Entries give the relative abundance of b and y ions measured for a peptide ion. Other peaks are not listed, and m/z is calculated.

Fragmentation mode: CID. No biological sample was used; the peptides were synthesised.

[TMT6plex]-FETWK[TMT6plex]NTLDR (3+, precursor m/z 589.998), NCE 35
797.438 100 "b9++" / 575.837 54 "b5++" / 683.382 22 "b7++" / 631.856 21 "y8++" / 632.858 17 "b6++" / 739.924 16 "b8++"
506.281 12 "b2" / 175.119 11 "y1" / 696.378 8 "y9++" / 377.239 5 "b1" / 581.333 4 "y7++" / 607.329 4 "b3"
618.321 4 "y5" / 488.293 3 "y6++" / 504.278 2 "y4" / 793.408 2 "b4" / 403.230 1 "y3"

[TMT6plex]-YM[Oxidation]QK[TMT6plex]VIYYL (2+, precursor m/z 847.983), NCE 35
700.904 100 "b7++" / 782.436 77 "b8++" / 619.373 66 "b6++" / 562.831 28 "b5++" / 513.296 9 "b4++" / 393.234 5 "b1"
1027.639 3 "y6" / 1124.654 3 "b5" / 1237.738 3 "b6" / 1302.733 3 "y8" / 540.269 2 "b2" / 1155.698 2 "y7"
1025.585 1 "b4"

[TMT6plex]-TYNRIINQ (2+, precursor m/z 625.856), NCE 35
552.822 100 "b7++" / 608.324 47 "b3" / 495.800 22 "b6++" / 382.716 18 "b4++" / 920.495 14 "y7" / 990.593 10 "b6"
439.258 9 "b5++" / 494.281 8 "b2" / 331.218 7 "b1" / 1104.636 7 "b7" / 261.119 6 "y2" / 374.203 4 "y3"
487.287 4 "y4" / 757.432 4 "y6" / 764.425 4 "b4" / 643.389 3 "y5" / 877.509 2 "b5" / 460.751 1 "y7++"

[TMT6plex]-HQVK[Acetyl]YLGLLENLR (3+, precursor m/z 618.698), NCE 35
464.285 100 "y8++" / 549.319 72 "b7++" / 814.478 65 "y7" / 520.808 49 "b6++" / 382.734 46 "b4++" / 605.861 35 "b8++"
644.373 31 "y5" / 531.289 30 "y4" / 927.525 24 "b5" / 662.403 15 "b9++" / 757.457 14 "y6" / 1090.625 11 "y9"
594.356 10 "b3" / 726.924 10 "b10++" / 402.246 8 "y3" / 764.462 8 "b4" / 783.946 5 "b11++" / 840.488 5 "b12++"
545.816 4 "y9++" / 367.229 3 "b1" / 495.288 3 "b2" / 630.869 3 "y10++" / 288.203 2 "y2" / 1260.731 2 "y10"
248.147 1 "b2++" / 297.682 1 "b3++" / 744.433 1 "y12++" / 1097.630 1 "b7"

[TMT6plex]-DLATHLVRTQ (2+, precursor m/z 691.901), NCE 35
568.343 100 "b8++" / 1038.605 75 "y9" / 345.197 73 "b1" / 618.867 68 "b9++" / 384.216 47 "b5++" / 440.758 47 "b6++"
925.521 44 "y8" / 529.318 43 "b3" / 753.437 41 "y6" / 630.366 40 "b4" / 767.425 40 "b5" / 854.484 40 "y7"
880.509 34 "b6" / 458.281 32 "b2" / 616.378 30 "y5" / 490.292 29 "b7++" / 979.577 27 "b7" / 503.294 25 "y4"
404.225 16 "y3" / 1135.678 6 "b8" / 248.124 5 "y2" / 1236.726 5 "b9" / 377.222 3 "y6++" / 519.806 3 "y9++"
427.746 2 "y7++" / 463.264 2 "y8++"

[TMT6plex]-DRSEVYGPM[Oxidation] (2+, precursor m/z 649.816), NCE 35
979.505 100 "b6" / 567.293 87 "b8++" / 518.767 75 "b7++" / 1036.526 73 "b7" / 816.441 66 "b5" / 717.373 52 "b4"
320.127 48 "y3" / 263.106 46 "y2" / 483.191 42 "y4" / 345.197 38 "b1" / 490.256 35 "b6++" / 954.435 30 "y8"
359.190 25 "b4++" / 582.259 23 "y5" / 408.724 16 "b5++" / 588.330 12 "b3" / 501.298 11 "b2" / 798.334 7 "y7"
711.302 2 "y6"

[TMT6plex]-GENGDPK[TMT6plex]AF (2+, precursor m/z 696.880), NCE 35
702.326 100 "b5" / 691.434 72 "y4" / 614.340 24 "b8++" / 578.822 13 "b7++" / 416.234 10 "b2" / 587.299 9 "b4"
530.277 7 "b3" / 594.381 4 "y3" / 977.525 4 "y7" / 863.482 3 "y6" / 287.192 2 "b1" / 806.461 1 "y5"

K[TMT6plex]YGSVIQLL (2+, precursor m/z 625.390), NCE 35
559.842 100 "b8++" / 503.300 32 "b7++" / 877.534 24 "b6" / 764.450 15 "b5" / 1005.593 12 "b7" / 373.245 9 "y3"
486.329 9 "y4" / 439.271 6 "b6++" / 245.186 5 "y2" / 521.328 5 "b2" / 665.382 3 "b4" / 382.729 2 "b5++"
578.350 2 "b3" / 729.451 2 "y7"

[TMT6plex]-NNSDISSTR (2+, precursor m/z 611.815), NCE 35
563.315 100 "y5" / 660.315 99 "b4" / 773.399 16 "b5" / 860.431 9 "b6" / 545.288 7 "b3" / 1048.511 7 "b8"
947.463 6 "b7" / 450.231 5 "y4" / 458.256 5 "b2" / 879.417 4 "y8" / 344.213 3 "b1" / 678.342 3 "y6"
765.374 3 "y7" / 276.167 2 "y2" / 363.199 2 "y3" / 175.119 1 "y1"

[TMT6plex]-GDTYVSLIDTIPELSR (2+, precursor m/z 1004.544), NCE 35
815.462 100 "y7" / 1193.625 78 "b9" / 1243.689 43 "y11" / 601.330 32 "y5" / 765.398 25 "b5" / 1606.869 25 "y14"
666.330 22 "b4" / 402.219 21 "b2" / 930.489 20 "y8" / 965.514 19 "b7" / 1043.573 17 "y9" / 1078.598 16 "b8"
852.430 15 "b6" / 1342.758 15 "y12" / 1407.757 15 "b11" / 1156.657 11 "y10" / 1294.673 10 "b10" / 1505.821 9 "y13"
503.266 8 "b3" / 375.235 7 "y3" / 714.414 7 "y6" / 1633.852 5 "b13" / 622.348 2 "y11++" / 1721.896 2 "y15"
1833.968 2 "b15" / 504.278 1 "y4"

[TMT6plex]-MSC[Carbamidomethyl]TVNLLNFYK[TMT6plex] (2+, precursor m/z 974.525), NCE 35
800.450 100 "y4" / 1035.516 90 "b7" / 922.432 89 "b6" / 913.534 87 "y5" / 1140.661 86 "y7" / 1148.600 70 "b8"
808.389 58 "b5" / 686.407 55 "y3" / 539.339 52 "y2" / 709.321 51 "b4" / 376.276 48 "y1" / 1262.643 44 "b9"
1026.619 38 "y6" / 1587.840 34 "y11" / 1409.712 30 "b10" / 1239.730 29 "y8" / 1340.778 23 "y9" / 1572.775 23 "b11"
608.273 22 "b3" / 361.211 20 "b1" / 448.243 16 "b2" / 1500.808 14 "y10" / 670.892 4 "y9++" / 794.424 4 "y11++"
570.834 2 "y7++" / 620.369 2 "y8++"

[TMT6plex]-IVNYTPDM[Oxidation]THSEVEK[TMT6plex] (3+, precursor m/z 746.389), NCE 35
719.429 100 "b4" / 820.461 68 "y5" / 709.353 39 "b10++" / 604.387 25 "y3" / 505.318 23 "y2" / 1032.556 23 "b7"
817.390 20 "b12++" / 603.305 18 "y8++" / 866.924 18 "b13++" / 376.276 16 "y1" / 733.429 16 "y4" / 947.956 12 "y14++"
931.446 11 "b14++" / 479.264 9 "y6++" / 957.520 7 "y6" / 1280.639 7 "b9" / 343.254 5 "b1" / 442.323 5 "b2"
556.366 5 "b3" / 529.788 4 "y7++" / 759.869 4 "y11++" / 898.422 4 "y13++" / 1179.592 4 "b8" / 660.819 2 "y9++"
752.869 2 "b11++" / 917.529 2 "b6" / 1058.568 2 "y7"

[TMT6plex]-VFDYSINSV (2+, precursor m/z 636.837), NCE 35
954.513 100 "b6" / 1068.556 32 "b7" / 841.429 29 "b5" / 319.161 21 "y3" / 754.397 21 "b4" / 519.277 11 "y5"
205.118 8 "y2" / 591.334 8 "b3" / 432.245 3 "y4" / 476.307 3 "b2"